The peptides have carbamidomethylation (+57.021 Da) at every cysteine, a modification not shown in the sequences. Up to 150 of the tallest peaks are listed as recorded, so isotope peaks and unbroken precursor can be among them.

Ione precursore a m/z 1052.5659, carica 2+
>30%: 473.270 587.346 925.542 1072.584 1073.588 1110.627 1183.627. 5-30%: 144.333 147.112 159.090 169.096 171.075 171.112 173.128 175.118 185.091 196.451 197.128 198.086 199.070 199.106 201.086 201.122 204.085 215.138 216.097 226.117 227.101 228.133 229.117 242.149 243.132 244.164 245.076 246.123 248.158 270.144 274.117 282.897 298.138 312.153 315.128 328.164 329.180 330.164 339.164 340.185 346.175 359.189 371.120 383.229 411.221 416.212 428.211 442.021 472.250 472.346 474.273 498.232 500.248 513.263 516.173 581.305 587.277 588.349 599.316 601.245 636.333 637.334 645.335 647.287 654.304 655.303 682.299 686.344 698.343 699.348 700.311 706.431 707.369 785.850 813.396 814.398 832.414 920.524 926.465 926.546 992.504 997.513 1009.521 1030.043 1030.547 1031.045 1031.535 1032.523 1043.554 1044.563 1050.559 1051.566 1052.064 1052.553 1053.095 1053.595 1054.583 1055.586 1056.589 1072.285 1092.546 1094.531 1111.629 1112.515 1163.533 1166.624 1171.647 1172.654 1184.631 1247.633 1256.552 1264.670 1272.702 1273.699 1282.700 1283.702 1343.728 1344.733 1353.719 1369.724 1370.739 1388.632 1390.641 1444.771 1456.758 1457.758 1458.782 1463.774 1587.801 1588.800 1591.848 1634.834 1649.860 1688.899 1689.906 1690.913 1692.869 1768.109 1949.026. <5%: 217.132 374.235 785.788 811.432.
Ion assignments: 147.112 = y1 | 173.128 = a2 | 201.122 = b2 | 312.153 = b3-NH3 | 328.164 = int(PFT-H2O) | 329.180 = b3 | 346.175 = int(PFT) | 416.212 = b4 | 472.346 = y4 | 513.263 = b5 | 601.245 = int(PASTED) | 832.414 = b8 | 1032.523 = b10 | 1043.554 = precursor-H2O^2+ | 1052.553 = precursor^2+ | 1072.584 = y10 | 1073.588 = y10 iso1 | 1171.647 = y11 | 1172.654 = y11 iso1 | 1272.702 = y12 | 1273.699 = y12 iso1 | 1343.728 = y13 | 1344.733 = y13 iso1 | 1444.771 = y14 | 1591.848 = y15 | 1688.899 = y16 | 1689.906 = y16 iso1 | 1690.913 = y16 iso2
Top hit: SLQSPFTATVPASTEDVLLK
How sure: 0.99
Monoisotopic mass: 2103.1100 Da; Precursor mass error: +3.5 ppm; Backbone bonds with an ion: 11 of 19; Protein: Conserved oligomeric Golgi complex subunit 3 (COG3, A0A671TR37); Protein positions: 69-88; Neutral mass: 2103.117 Da; Stretches of unproven order: S1-L2, P11-D16, V17-L19

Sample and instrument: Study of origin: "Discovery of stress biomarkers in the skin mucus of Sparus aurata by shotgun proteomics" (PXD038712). Sample origin: Sparus aurata. The sample: material: skin mucus; treatment: hypoxia. Proteins were proteolysed with trypsin. Mass spectrometer used: Q Exactive.